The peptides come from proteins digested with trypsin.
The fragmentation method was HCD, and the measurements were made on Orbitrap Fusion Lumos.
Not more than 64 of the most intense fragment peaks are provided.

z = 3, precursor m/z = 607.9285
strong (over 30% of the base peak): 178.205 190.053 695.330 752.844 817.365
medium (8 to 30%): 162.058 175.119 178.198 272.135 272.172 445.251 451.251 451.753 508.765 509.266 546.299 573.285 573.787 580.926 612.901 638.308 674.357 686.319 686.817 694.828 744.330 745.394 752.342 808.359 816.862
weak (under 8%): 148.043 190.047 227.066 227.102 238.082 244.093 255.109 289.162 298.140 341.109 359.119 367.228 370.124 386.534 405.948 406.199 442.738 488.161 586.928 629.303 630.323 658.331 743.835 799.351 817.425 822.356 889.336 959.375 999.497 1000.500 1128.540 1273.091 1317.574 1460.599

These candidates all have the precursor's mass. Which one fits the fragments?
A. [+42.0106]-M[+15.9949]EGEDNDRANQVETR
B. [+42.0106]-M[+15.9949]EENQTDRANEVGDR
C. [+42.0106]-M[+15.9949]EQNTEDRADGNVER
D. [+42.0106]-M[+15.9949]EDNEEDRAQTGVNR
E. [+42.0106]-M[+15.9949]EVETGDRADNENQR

D, namely [+42.0106]-M[+15.9949]EDNEEDRAQTGVNR. For the b and y ions, the match counts are 5 for A, 4 for B, 4 for C, 13 for D and 4 for E.

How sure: 0.99
Peak annotations: y1 +R at 175.119, y2 +N at 289.162, y4 +GV at 445.251, y5 +T at 546.299, y6 +Q at 674.357, y7 +A at 745.394, y8^2 +R at 451.251, y9^2 +D at 508.765, y10^2 +E at 573.285, y12^2 +NE at 694.828, y13^2 +D at 752.342, y14^2 +E at 816.862, b1 +[+42.0106]-M[+15.9949] at 190.053, y2-NH3 at 272.135, y8-NH3^2 at 442.738, y9-NH3 at 999.497, y10-NH3 at 1128.540, y12-NH3^2 at 686.319, y13-NH3^2 at 743.835, b3-CH4SO at 370.124, a1 at 162.058, int EDN-H2O at 341.109, int EDN at 359.119, int EDNE at 488.161, y12-NH3^2 M+1 at 686.817, y13-NH3^2 M+1 at 744.330, y9-NH3 M+1 at 1000.500